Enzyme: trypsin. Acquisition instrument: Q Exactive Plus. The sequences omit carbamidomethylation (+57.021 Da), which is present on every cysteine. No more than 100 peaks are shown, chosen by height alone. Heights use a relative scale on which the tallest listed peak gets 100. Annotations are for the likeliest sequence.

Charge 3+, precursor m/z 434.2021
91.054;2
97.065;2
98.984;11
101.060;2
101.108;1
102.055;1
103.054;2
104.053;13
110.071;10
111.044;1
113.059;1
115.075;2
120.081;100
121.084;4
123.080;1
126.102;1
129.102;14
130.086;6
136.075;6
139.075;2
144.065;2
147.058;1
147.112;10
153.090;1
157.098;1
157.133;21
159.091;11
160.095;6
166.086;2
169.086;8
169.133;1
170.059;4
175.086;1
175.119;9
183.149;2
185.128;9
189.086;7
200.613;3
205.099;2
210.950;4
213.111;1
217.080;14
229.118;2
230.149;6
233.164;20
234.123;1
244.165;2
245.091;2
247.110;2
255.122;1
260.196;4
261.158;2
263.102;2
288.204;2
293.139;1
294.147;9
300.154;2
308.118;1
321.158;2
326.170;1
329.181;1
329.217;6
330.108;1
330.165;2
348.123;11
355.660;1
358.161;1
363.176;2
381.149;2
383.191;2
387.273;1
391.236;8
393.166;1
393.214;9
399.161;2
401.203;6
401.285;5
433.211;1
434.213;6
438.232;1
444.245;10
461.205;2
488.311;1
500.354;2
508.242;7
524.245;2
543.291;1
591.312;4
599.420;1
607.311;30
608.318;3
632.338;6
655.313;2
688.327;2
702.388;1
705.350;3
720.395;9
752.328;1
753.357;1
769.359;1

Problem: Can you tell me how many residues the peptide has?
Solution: It contains 11 residues.

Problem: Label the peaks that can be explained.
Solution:
* 101.108 = imm K
* 104.053 = imm M
* 120.081 = imm F
* 121.084 = imm F 13C
* 129.102 = y1-H2O
* 130.086 = y1-NH3
* 147.112 = y1
* 157.133 = a2
* 185.128 = b2
* 230.149 = y2-CH4SO
* 294.147 = y2
* 300.154 = b3
* 329.217 = y3-CH4SO
* 330.165 = int LDT
* 348.123 = int DTM
* 383.191 = b4-H2O
* 393.214 = y3
* 401.203 = b4
* 444.245 = y4-CH4SO
* 461.205 = int LDTM
* 508.242 = y4
* 591.312 = y5-CH4SO
* 655.313 = y5
* 705.350 = y6-CH4SO
* 752.328 = y6-NH3
* 769.359 = y6

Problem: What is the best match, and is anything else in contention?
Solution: ALDTMNFDVM(ox)K (confident, 99%)

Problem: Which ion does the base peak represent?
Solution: The peak at m/z 120.081 is assigned to imm F, which represents the immonium ion of phenylalanine.

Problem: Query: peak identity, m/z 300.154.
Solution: m/z 300.154 = b3; the first 3 residues (ALD), charge 1+.

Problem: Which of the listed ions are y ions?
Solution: y1, y2, y3, y4, y5 and y6.

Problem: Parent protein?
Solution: Polyadenylate-binding protein (Pabpc4, Q6PHQ9), residues 68 to 78.